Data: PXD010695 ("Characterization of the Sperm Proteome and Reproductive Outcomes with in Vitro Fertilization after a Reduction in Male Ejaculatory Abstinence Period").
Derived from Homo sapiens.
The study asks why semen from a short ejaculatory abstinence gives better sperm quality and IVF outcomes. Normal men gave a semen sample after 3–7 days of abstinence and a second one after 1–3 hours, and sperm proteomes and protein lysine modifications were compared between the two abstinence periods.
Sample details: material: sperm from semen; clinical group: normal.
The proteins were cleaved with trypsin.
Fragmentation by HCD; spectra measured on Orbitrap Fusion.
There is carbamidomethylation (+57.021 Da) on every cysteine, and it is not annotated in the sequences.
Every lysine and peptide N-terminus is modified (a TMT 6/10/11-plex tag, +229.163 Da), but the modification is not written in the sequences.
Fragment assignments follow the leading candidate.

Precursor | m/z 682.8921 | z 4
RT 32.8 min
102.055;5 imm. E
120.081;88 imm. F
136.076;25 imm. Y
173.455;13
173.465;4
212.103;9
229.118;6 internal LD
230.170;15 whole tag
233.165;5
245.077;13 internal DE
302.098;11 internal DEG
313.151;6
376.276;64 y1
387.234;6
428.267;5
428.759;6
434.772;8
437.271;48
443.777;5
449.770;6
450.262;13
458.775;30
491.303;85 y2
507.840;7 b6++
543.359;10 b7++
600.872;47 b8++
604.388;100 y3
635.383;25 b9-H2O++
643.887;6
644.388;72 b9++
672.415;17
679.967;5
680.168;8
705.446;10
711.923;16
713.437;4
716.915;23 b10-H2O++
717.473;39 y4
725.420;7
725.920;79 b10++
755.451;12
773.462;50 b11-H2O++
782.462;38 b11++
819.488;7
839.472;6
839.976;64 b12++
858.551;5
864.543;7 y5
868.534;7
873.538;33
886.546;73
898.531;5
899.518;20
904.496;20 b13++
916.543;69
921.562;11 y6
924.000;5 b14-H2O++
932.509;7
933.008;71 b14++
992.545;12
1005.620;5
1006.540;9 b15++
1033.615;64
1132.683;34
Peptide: KLGGSLADSYLDEGFLLDK (secure)
Modified residues: only the fixed ones; Chemical formula: C116[13C]12H205N24[15N]3O37; Mass error: +3.3 ppm; Share of listed intensity explained: 62%; Protein: T-complex protein 1 subunit beta (CCT2, P78371); Protein positions: 204-222; Protein's organism: Homo sapiens; Observed mass: 2727.539 Da